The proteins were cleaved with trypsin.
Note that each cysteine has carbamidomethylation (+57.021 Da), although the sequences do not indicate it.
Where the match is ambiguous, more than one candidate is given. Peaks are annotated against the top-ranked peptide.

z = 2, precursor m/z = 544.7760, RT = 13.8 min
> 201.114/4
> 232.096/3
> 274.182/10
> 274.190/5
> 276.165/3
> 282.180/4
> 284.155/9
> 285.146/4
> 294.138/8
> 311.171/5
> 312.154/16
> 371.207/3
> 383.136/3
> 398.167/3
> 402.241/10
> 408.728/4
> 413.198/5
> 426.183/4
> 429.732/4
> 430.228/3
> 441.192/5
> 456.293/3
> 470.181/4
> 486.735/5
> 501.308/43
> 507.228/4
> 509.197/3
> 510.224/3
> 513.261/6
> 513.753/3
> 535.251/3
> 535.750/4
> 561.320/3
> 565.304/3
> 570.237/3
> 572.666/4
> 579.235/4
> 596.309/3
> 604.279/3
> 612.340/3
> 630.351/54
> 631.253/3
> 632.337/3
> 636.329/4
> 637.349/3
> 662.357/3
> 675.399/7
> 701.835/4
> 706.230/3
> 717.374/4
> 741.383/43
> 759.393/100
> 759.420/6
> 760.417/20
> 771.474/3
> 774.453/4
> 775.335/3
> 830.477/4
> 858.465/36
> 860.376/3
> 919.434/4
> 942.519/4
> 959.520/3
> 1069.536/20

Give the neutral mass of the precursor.
Applying (m/z − 1.00728) × 2 yields 1087.537 Da.

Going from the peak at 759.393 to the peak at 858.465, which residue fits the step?
The gap equals 99.072 and corresponds to valine (V), which has a residue mass of 99.068.

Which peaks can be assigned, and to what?
- 274.190: y2
- 402.241: y3
- 501.308: y4
- 630.351: y5
- 759.393: y6
- 858.465: y7
- 429.732: y7++
- 959.520: y8
- 612.340: y5-H2O
- 741.383: y6-H2O
- 312.154: b3-H2O
- 441.192: b4-H2O
- 570.237: b5-H2O

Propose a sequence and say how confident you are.
ETVEEVQVR
Confidence: secure
Competing matches: n/a

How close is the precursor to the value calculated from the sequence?
Expected m/z 544.7828; deviation -12.4 ppm.

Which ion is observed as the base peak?
The ion y6 accounts for m/z 759.393: the last 6 residues (EEVQVR), charge 1+.

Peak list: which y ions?
y2, y3, y4, y5, y6, y7 and y8.

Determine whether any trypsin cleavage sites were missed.
No, none.